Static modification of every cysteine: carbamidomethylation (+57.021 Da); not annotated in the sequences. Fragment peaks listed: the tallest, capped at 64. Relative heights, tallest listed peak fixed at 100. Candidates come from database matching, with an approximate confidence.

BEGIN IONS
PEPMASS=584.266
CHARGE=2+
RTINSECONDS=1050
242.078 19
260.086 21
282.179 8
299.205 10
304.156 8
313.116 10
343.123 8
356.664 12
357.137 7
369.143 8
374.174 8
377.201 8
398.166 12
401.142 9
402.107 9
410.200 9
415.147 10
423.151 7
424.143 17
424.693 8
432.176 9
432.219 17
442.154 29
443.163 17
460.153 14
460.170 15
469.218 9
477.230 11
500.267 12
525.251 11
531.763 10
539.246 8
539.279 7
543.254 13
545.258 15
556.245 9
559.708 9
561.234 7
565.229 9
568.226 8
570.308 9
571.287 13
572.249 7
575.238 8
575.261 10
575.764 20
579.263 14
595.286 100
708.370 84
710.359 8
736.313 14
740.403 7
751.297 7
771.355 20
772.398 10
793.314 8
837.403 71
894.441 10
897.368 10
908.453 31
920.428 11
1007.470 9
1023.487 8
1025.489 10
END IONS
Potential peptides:
1. GSDAEIYQER	very high
Chemical formula: C48H74N14O20 | Monoisotopic mass: 1166.5204 Da | Explained intensity: 50% | Cleavages seen: 7 of 9 | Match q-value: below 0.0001 | Neutral mass: 1166.517 Da
Annotated peaks: b3-H2O = 242.078, b3 = 260.086, y2 = 304.156, b4-H2O = 313.116, y6-H2O^2 = 410.200, a5 = 432.176, y3 = 432.219, b5-H2O = 442.154, b5 = 460.170, p-H2O^2 = 575.261, p-NH3^2 = 575.764, y4 = 595.286, y5 = 708.370, b7 = 736.313, y6 = 837.403, y7 = 908.453, y8 = 1023.487

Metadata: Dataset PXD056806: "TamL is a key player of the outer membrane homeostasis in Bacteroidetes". The sample comes from Flavobacterium johnsoniae. Experimental condition: medium: CYE medium. The digestion used trypsin. Tandem mass spectra were obtained on timsTOF Pro.